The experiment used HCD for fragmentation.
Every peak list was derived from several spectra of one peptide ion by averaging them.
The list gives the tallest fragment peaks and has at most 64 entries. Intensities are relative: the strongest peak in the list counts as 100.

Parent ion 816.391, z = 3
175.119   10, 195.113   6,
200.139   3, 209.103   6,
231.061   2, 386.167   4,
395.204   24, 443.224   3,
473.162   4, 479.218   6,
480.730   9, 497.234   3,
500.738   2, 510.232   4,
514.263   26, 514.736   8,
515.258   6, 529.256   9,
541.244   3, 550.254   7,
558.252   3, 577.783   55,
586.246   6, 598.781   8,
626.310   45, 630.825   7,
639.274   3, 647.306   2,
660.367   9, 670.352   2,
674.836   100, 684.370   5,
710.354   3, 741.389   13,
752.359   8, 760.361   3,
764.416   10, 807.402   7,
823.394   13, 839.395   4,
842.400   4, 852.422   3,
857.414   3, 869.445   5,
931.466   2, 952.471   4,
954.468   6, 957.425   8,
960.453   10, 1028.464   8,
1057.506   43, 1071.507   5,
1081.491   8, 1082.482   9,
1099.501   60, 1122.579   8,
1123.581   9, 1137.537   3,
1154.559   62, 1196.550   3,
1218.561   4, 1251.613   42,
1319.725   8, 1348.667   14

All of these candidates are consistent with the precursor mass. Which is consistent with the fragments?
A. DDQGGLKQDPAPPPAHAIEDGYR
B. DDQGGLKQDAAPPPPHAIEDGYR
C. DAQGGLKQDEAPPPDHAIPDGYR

DDQGGLKQDAAPPPPHAIEDGYR (B). Ion types: b and y; matched: 15 for A, 31 for B and 5 for C.

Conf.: high
Fragment ions:
674.84	y12(2+)
1154.56	y10
1099.50	b11
577.78	y10(2+)
626.31	y11(2+)
1057.51	y9
1251.61	y11
395.20	y3
1348.67	y12
823.39	y7
960.45	y8
175.12	y1
1082.48	b11-NH3
529.26	y9(2+)
480.73	y8(2+)
598.78	b12(2+)
1028.46	b10
1081.49	b11-H2O
514.74	b10(2+)
957.43	b9
752.36	y6
550.25	b11(2+)
586.25	b6
479.22	b9(2+)
195.11	internal PP
209.10	internal HA
1071.51	a11
839.40	b17-H2O(2+)
510.23	y4
842.40	b8
473.16	b5
386.17	internal QDAA
639.27	y5
1196.55	b12
443.22	internal KQDA
558.25	a6
541.24	b11-H2O(2+)
710.35	y13(2+)
1137.54	y10-NH3
647.31	b13(2+)
231.06	b2
931.47	y17(2+)